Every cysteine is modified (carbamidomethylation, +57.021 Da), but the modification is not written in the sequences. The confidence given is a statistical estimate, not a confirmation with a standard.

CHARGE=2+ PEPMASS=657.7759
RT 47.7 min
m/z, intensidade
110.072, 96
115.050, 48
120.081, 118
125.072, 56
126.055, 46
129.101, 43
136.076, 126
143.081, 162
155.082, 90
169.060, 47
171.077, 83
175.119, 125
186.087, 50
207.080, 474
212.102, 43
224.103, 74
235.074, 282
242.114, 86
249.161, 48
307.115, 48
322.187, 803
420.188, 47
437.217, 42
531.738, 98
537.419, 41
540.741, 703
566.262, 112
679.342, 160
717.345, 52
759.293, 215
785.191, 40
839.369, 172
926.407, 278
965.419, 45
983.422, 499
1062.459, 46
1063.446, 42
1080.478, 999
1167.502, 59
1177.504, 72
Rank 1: M[Oxidation]SPGSCLEDFR (confidence 0.99)
Mods: oxidation on M1; Elemental formula: C53H83N15O20S2; Share of listed intensity explained: 82%; Bond coverage: 10 of 10; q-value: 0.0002; Organism: Homo sapiens; Termini: one end was not made by the enzyme; Residues the ladder does not order: none
Marked peaks: y9 at 1080.478 | y2 at 322.187 | y9²⁺ at 540.741 | y8 at 983.422 | a2 at 207.080 | b2 at 235.074 | y7 at 926.407 | y6 at 839.369 | y5 at 679.342 | y1 at 175.119 | imm(F) at 120.081 | y4 at 566.262 | y9-H2O²⁺ at 531.738 | int. PG at 155.082 | int. SPG at 242.114 | b2-CH4SO at 171.077 | int. SPG-H2O at 224.103 | y10 at 1167.502 | y6²⁺ at 420.188 | y9-H2O at 1062.459 | y8-H2O at 965.419 | y9-NH3 at 1063.446 | y3 at 437.217

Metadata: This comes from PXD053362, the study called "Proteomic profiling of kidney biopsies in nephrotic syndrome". The sample comes from Homo sapiens. Kidney biopsies from children and adults with idiopathic nephrotic syndrome, classified as minimal change disease or focal segmental glomerulosclerosis across three age groups, were laser-microdissected into glomeruli and tubulointerstitium and analysed by label-free proteomics. The aim was to find proteomic patterns related to histological pattern and age. The proteins were cleaved with trypsin. Mass spectrometer: Orbitrap Exploris 480. Fragmentation method: HCD.